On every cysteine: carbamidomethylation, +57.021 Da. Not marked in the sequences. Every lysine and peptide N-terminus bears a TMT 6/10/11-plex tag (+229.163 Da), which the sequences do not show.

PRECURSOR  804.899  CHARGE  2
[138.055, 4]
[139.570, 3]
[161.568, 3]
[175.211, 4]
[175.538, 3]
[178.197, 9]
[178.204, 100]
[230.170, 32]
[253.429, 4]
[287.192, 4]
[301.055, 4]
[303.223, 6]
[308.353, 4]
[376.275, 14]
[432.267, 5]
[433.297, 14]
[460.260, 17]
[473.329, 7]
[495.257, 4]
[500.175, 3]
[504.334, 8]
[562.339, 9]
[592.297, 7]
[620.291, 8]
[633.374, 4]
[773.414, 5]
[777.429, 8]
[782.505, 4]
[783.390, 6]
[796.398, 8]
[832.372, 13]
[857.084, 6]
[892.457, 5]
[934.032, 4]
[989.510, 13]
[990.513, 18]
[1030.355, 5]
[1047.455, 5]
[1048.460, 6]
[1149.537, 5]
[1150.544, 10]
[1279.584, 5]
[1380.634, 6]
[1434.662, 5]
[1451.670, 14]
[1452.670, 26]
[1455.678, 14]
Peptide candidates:
#1 TECPN[+0.9840]TNEGK (confidence 99%)
Calculated mass: 1607.7867 Da; Backbone bonds with an ion: 7 of 9; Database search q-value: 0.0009; Protein's organism: Mus musculus; Measured neutral mass: 1607.783 Da; Order not fixed by the main ion series: T1-E2, T6-N7
Matched peaks:
- 230.170: intact tag
- 303.223: a1+
- 376.275: y1+
- 432.267: a2+
- 433.297: y2+
- 460.260: b2+
- 495.257: y7++
- 562.339: y3+
- 592.297: a3+
- 620.291: b3+
- 777.429: y5+
- 832.372: b5+
- 892.457: y6+
- 989.510: y7+
- 1047.455: b7+
- 1048.460: b7+ M+1
- 1149.537: y8+

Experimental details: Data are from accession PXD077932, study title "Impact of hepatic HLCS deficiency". The sample was taken from Mus musculus. Recorded for this sample: run type: fraction series; material: liver; genotype: Hlcs floxed; time: 24 h fasted; tmt mix: eGFP-injected control and iCre-injected Hlcs liver knockout; fraction: 8. For digestion, trypsin was used. The measurements used Orbitrap Fusion Lumos as the mass spectrometer and HCD for fragmentation.